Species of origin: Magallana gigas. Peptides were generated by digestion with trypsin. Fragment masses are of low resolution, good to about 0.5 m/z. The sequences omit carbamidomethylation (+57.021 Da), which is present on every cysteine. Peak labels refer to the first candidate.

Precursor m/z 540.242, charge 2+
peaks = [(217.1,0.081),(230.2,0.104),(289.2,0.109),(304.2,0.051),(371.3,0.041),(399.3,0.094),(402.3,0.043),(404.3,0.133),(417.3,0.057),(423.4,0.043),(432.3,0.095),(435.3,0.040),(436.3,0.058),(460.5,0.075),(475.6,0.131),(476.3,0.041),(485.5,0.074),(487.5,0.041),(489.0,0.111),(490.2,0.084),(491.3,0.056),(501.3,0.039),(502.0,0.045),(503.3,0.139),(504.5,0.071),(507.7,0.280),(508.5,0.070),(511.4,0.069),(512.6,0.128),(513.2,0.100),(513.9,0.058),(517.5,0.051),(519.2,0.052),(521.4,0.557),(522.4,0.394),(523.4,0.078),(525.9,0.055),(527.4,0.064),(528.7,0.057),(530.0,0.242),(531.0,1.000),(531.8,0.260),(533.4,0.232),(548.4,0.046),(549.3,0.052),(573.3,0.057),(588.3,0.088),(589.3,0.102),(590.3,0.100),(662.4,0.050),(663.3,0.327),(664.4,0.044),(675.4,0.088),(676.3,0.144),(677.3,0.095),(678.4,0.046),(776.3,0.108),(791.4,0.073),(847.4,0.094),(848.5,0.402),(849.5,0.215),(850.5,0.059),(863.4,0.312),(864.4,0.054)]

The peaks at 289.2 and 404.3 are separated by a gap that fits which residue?
The residue matching the gap of 115.1 is aspartate (D), residue mass 115.0.

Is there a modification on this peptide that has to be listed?
None.

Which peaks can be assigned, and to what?
289.2 y2, 404.3 y3, 503.3 y4, 663.3 y5, 776.3 y6, 863.4 y7, 432.3 y7 2+, 217.1 b2, 304.2 b3, 417.3 b4, 676.3 b6, 791.4 b7, 399.3 b4-H2O, 549.3 a5, 531.0 prec-H2O 2+, 664.4 y5 M+1, 864.4 y7 M+1

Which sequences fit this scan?
SESLCVDNR (high)

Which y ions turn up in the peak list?
y2, y3, y4, y5, y6 and y7.

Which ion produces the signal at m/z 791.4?
m/z 791.4: b7, the first 7 residues (SESLCVD), charge 1+.

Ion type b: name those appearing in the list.
b2, b3, b4, b6 and b7.

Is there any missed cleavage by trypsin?
None.